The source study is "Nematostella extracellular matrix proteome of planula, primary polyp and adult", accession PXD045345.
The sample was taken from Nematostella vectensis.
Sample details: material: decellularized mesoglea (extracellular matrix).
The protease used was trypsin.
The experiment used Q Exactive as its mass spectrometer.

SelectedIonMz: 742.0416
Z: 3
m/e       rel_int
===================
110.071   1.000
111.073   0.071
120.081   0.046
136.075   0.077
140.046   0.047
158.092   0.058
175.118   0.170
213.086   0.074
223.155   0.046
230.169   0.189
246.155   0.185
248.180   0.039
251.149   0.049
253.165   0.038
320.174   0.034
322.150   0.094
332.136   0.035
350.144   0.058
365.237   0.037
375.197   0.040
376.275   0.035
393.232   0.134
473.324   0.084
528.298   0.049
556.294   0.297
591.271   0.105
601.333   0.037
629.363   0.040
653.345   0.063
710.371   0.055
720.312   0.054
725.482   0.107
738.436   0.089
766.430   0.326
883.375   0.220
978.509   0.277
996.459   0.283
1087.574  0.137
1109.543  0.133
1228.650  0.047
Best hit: [+229.1629]-YYPLPDHLIYESEEAR
Confidence: firm
Modifications: a TMT 6/10/11-plex tag on the N-terminus; Elemental formula: C100[13C]4H151N22[15N]O31; Calculated mass: 2223.1051 Da; Mass error: -1.0 ppm; Explained intensity: 83%; Cleavages seen: 13 of 15; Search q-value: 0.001; Protein match: Laminin subunit beta-1 (NEMVEDRAFT_v1g187372, A7S9X8); Species: Nematostella vectensis; Precursor neutral mass: 2223.103 Da; Order not shown by the fragments: P5-D6, S12-E13
Identified fragments: 110.07 Imm-H; 111.07 Imm-H+i; 136.08 Imm-Y; 158.09 y1-NH3; 175.12 y1; 213.09 int(PD); 223.16 int(HL-CO); 230.17 whole tag; 246.16 y2; 251.15 int(HL); 350.14 int(PDH); 365.24 a1; 375.20 y3; 393.23 b1; 528.30 a2; 556.29 b2; 591.27 y5; 653.35 b3; 720.31 y6; 738.44 a4; 766.43 b4; 883.38 y7; 978.51 b6; 996.46 y8; 1109.54 y9; 1228.65 b8